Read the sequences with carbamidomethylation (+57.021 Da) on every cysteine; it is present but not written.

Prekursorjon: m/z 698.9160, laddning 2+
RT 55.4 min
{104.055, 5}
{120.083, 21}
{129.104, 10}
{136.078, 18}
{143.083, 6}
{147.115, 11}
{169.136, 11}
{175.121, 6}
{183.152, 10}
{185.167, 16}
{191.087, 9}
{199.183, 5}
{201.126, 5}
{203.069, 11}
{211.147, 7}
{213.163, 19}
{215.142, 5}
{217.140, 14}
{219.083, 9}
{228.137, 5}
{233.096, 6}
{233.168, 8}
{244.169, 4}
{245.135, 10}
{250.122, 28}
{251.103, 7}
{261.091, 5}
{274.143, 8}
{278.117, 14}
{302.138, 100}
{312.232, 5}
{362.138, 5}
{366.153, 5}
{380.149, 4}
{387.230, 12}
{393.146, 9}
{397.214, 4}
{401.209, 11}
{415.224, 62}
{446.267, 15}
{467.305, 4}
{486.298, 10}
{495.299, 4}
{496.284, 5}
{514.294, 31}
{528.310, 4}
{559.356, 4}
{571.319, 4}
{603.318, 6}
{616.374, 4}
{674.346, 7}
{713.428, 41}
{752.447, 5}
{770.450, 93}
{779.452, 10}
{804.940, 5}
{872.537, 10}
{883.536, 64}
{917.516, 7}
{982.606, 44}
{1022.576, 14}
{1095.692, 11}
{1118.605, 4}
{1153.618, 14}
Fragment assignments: 147.12 y1 +K, 446.27 y4 +GLE, 559.36 y5 +L, 616.37 y6 +G, 713.43 y7 +P, 770.45 y8 +G, 883.54 y9 +I, 982.61 y10 +V, 1095.69 y11 +I, 203.07 b2 +SD, 302.14 b3 +V, 415.22 b4 +I, 514.29 b5 +V, 129.10 y1-H2O, 752.45 y8-H2O, 397.21 b4-H2O, 496.28 b5-H2O, 274.14 a3, 387.23 a4, 486.30 a5, 185.17 internal VI-CO, 213.16 internal VI, 228.14 internal GLG, 312.23 internal VIV
Likeliest peptide: SDVIVIGPGLGLEK [confident, 99%]
Modifications: none; Precursor mass error: +14.4 ppm; Share of listed intensity explained: 63%; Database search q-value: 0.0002; Protein match: ADP-dependent (S)-NAD(P)H-hydrate dehydratase (nnrD, A0AAW9K2G0); Species: Carnobacterium maltaromaticum; Residues whose order the peaks leave open: S1-D2, G11-E13

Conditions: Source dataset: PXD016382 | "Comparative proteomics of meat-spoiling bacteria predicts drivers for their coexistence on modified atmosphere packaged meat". Conditions of this sample: material: bacterial cells; medium: meat simulation medium; time: exponential growth phase. Enzyme used for proteolysis: trypsin. Tandem mass spectra were obtained on Q Exactive HF-X by means of HCD fragmentation.